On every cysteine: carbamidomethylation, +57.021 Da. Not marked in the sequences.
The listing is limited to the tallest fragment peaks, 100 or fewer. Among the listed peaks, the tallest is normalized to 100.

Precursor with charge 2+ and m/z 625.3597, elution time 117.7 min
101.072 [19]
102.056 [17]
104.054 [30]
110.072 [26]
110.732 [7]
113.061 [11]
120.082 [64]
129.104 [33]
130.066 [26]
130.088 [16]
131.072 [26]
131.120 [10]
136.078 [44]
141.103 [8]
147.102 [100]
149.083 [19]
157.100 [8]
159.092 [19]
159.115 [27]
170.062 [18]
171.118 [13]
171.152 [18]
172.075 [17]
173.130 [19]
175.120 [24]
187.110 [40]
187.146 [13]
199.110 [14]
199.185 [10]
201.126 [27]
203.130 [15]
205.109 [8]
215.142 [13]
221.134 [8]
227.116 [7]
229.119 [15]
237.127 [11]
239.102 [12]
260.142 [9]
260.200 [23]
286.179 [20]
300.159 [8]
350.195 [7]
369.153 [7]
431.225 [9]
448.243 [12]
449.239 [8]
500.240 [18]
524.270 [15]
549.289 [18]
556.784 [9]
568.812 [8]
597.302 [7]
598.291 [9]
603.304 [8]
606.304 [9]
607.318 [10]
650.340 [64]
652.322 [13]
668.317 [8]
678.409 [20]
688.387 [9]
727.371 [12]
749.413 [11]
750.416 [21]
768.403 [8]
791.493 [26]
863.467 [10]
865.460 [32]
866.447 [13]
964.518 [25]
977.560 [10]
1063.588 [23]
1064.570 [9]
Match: SVVVDLLYWR
ID confidence: very strong
Calculated mass: 1248.6867 Da
Precursor mass error: +14.5 ppm
Bond coverage: 6 of 9
Protein: Isoform B of Reticulon-4 (RTN4, Q9NQC3-2)
Taxon: Homo sapiens
Specificity: one end was not made by the enzyme
Residues the ladder does not order: S1-V2, Y8-W9
Peaks accounted for:
136.078 Y immonium
159.092 W immonium
159.115 a2
175.120 y1
187.110 b2
286.179 b3
524.270 y3
750.416 y5
865.460 y6
964.518 y7
1063.588 y8

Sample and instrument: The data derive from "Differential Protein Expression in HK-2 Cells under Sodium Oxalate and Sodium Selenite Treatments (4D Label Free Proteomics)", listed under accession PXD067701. The sample derives from Homo sapiens. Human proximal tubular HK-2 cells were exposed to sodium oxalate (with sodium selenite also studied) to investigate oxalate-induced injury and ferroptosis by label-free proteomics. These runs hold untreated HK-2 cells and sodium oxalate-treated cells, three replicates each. Conditions of this sample: strain: HK-2; material: cells. enzyme=trypsin. The mass spectrometer used was Q Exactive, with HCD as the fragmentation method.